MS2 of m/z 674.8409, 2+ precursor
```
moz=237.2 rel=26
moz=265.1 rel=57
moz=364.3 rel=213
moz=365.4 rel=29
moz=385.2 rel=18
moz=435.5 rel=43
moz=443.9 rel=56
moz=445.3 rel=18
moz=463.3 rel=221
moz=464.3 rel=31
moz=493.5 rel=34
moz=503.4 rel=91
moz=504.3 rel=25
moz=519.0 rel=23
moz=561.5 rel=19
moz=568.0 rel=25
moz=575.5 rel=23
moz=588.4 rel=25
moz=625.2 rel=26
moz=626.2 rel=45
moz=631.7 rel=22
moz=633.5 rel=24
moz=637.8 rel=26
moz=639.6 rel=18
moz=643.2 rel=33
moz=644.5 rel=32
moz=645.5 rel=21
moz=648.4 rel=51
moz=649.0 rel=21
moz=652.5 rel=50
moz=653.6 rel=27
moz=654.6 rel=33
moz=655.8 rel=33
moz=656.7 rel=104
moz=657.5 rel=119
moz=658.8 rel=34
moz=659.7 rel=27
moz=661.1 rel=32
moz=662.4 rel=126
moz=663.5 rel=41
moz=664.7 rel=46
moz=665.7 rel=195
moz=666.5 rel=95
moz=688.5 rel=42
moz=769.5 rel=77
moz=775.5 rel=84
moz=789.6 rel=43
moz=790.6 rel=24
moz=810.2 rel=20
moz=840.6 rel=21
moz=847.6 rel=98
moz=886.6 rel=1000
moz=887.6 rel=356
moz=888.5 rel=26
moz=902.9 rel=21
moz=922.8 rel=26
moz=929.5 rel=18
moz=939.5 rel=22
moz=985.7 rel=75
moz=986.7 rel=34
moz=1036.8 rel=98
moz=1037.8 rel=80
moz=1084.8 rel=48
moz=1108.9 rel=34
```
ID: TYVVPGPSQESGK, probability 90%
Modified residues: none
Elemental formula: C59H93N15O21
Error: +0.1 ppm
Explained intensity: 52%
Bond coverage: 4 of 12
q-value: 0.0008
Peak annotations:
  237.2 a2
  265.1 b2
  364.3 b3
  365.4 b3 isotope
  463.3 b4
  464.3 b4 isotope
  665.7 prec-H2O++
  789.6 y8
  790.6 y8 isotope
  886.6 y9
  887.6 y9 isotope
  985.7 y10
  986.7 y10 isotope
  1084.8 y11

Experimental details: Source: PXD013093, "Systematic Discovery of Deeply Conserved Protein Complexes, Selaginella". This one is from Selaginella moellendorffii. Sample conditions: run type: fraction series; material: green tissue; extract: native protein extract, size exclusion chromatography; fraction: SEC fraction 04. Enzymatic digestion was performed using trypsin. Source instrument: Orbitrap Fusion Lumos. Fragment tolerance: 0.5 m/z.